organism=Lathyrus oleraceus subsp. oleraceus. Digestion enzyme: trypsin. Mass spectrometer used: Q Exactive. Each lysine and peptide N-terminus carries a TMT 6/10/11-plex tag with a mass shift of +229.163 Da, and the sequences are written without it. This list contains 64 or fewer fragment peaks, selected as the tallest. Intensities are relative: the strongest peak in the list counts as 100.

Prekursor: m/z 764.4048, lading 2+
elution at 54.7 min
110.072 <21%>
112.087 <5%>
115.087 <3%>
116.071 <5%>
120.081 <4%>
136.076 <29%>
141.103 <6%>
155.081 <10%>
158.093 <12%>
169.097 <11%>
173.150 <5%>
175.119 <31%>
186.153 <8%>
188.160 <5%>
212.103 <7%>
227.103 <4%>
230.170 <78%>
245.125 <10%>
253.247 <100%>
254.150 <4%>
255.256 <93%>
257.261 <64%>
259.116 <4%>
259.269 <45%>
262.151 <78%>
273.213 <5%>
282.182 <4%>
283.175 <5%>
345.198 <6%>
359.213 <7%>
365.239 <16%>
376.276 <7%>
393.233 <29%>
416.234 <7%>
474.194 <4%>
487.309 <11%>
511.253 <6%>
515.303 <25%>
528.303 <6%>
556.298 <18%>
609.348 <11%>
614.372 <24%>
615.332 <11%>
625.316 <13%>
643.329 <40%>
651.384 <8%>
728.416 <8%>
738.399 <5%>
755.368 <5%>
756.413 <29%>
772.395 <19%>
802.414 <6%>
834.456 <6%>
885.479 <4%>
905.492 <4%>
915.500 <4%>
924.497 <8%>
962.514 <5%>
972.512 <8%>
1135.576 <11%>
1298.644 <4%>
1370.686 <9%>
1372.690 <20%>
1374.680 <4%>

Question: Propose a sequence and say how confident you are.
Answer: YYSLPALNDSR 0.99

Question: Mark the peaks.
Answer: 230.17 -> cleaved tag, 262.15 -> y2+, 643.33 -> b3+, 175.12 -> y1+, 136.08 -> imm(Y), 393.23 -> b1+, 756.41 -> b4+, 772.40 -> y7+, 556.30 -> b2+, 365.24 -> a1+, 625.32 -> b3-H2O+, 158.09 -> y1-NH3+, 1135.58 -> y10+, 615.33 -> a3+, 245.13 -> y2-NH3+, 728.42 -> a4+, 924.50 -> b6+, 972.51 -> y9+, 528.30 -> a2+, 511.25 -> internal-PALND, 112.09 -> imm(R-NH3), 755.37 -> y7-NH3+, 738.40 -> b4-H2O+, 885.48 -> y8+, 474.19 -> y4-NH3+, 282.18 -> internal-LPA

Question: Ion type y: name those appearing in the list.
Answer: y1, y2, y7, y8, y9 and y10.

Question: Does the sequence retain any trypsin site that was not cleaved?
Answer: Zero.

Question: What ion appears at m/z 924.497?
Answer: The identity of the m/z 924.497 peak is b6+: the first 6 residues (YYSLPA), charge 1+.